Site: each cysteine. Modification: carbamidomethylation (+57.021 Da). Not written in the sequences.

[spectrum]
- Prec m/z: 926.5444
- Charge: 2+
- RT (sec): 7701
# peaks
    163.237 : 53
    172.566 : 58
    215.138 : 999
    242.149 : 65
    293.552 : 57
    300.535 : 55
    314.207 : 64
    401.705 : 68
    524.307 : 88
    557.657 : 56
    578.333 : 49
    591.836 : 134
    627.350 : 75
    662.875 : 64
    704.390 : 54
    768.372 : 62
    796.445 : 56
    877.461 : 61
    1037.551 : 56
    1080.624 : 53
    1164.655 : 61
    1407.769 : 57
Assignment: QLSIVVTALEGAAATLVPV 60%; or another sequence or form 40%
Observed mass: 1851.074 Da
Labelled peaks: y2 = 215.138, y3 = 314.207, b2 = 242.149, b5-NH3 = 524.307, b12-H2O = 1164.655, b15-H2O = 1407.769

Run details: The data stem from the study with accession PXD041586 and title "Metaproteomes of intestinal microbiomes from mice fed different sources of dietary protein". Sample details: strain: C57BL/6J; material: feces; treatment: 20% casein protein diet. Proteolytic enzyme: trypsin. Measured on Q Exactive HF (HCD).